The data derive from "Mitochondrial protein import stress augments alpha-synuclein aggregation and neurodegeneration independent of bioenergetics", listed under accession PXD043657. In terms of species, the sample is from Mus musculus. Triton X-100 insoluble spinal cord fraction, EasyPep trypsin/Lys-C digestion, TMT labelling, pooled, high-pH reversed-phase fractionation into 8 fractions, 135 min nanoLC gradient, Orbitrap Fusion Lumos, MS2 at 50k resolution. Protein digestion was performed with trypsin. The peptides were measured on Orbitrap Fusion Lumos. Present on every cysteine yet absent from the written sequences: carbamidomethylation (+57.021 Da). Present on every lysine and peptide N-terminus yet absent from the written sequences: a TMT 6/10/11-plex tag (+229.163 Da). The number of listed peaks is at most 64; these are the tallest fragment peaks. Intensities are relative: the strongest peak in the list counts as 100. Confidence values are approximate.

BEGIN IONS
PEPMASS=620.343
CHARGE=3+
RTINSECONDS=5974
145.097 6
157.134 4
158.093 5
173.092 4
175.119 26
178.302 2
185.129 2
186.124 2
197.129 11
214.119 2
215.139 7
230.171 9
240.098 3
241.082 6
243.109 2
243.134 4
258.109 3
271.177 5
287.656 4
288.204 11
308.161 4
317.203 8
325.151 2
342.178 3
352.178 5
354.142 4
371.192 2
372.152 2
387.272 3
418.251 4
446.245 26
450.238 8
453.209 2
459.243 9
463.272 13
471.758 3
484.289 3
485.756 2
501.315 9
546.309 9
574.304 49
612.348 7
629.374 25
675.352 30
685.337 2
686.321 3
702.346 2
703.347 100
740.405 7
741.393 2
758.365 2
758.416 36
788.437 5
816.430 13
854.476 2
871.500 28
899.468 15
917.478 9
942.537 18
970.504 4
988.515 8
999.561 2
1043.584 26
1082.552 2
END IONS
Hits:
- SEQEITALEQNVIR	very high
PTMs: only the fixed ones
Theoretical neutral mass: 1857.9999 Da
Backbone bonds with an ion: 13 of 13
Observed mass: 1858.007 Da
Order taken from the database: none
Matched peaks: 703.347 = b4, 574.304 = b3, 758.416 = y6, 675.352 = a4, 871.500 = y7, 1043.584 = y9, 446.245 = b2, 175.119 = y1, 629.374 = y5, 942.537 = y8, 899.468 = b6-H2O, 816.430 = b5, 197.129 = int(IT-H2O), 288.204 = y2, 501.315 = y4, 546.309 = a3, 917.478 = b6, 230.171 = cleaved tag, 988.515 = b7, 317.203 = b1, 740.405 = y6-H2O, 215.139 = int(IT), 612.348 = y5-NH3, 145.097 = int(TA-CO), 788.437 = a5, 271.177 = y2-NH3, 158.093 = y1-NH3, 173.092 = int(TA), 418.251 = a2, 970.504 = b7-H2O, 243.134 = int(EI), 157.134 = int(AL-CO), 354.142 = int(EQN-H2O), 258.109 = int(EQ), 240.098 = int(EQ-H2O), 484.289 = y4-NH3, 387.272 = y3, 686.321 = b4-NH3, 342.178 = int(QNV), 243.109 = int(QN), 371.192 = int(QEI), 685.337 = b4-H2O, 741.393 = y6-NH3, 185.129 = int(AL), 186.124 = int(NV-CO), 214.119 = int(NV), 854.476 = y7-NH3, 372.152 = int(EQN)